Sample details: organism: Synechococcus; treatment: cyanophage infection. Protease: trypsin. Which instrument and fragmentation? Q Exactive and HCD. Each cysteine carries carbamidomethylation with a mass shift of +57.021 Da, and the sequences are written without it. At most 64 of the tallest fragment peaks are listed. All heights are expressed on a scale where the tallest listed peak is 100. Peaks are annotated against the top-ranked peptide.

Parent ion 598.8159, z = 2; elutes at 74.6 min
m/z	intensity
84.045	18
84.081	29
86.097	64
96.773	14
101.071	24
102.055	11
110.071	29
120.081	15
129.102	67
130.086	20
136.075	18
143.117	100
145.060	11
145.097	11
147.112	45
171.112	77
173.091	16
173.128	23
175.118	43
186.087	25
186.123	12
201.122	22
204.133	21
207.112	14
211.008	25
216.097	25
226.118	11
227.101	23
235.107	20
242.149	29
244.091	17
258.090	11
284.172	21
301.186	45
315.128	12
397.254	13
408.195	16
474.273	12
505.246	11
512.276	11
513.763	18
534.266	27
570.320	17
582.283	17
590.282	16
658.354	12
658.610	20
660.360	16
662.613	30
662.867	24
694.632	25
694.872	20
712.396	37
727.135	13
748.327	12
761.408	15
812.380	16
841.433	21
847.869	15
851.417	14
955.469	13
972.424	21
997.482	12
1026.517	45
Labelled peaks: y1 147.112, y2 284.172, y3 397.254, y4 512.276, y6 712.396, y7 841.433, y9 1026.517, y9^2 513.763, b2 171.112, b3 242.149, y1-H2O 129.102, y1-NH3 130.086, y9-NH3^2 505.246, a2 143.117, int. ANE 315.128, E-H2O immonium 84.045, K-NH3 immonium 84.081, L/I immonium 86.097, E immonium 102.055, H immonium 110.071
Possible sequences:
#1 AVANETVDIHK	0.99
Mods: none
Calculated monoisotopic mass: 1195.6197 Da
Intensity explained: 45%
Backbone bonds with an ion: 8 of 10
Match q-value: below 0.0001